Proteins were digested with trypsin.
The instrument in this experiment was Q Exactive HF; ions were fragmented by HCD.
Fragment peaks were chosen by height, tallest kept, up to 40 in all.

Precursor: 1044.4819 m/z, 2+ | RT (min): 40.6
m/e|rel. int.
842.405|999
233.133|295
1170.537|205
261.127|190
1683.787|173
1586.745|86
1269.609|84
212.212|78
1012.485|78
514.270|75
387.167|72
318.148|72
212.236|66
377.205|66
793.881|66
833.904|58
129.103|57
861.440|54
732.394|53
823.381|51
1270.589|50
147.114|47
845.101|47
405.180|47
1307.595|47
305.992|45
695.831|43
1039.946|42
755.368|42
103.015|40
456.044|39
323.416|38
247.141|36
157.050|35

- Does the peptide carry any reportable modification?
  Yes, list oxidation on M1.

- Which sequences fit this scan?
  M[+15.9949]IGSPPGYVGHDEGGQLTEK
Confidence: highly likely, 90%

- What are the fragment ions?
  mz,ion
842.405,y16^2
233.133,a2
1170.537,y11
261.127,b2
1683.787,y16
1586.745,y15
1269.609,y12
1012.485,precursor-64^2
514.270,internal PPGYV
387.167,b4-18
318.148,b3
377.205,y3
793.881,y15^2
833.904,y16-17^2
129.103,y1-18
861.440,y8
732.394,y7
147.114,y1
405.180,b4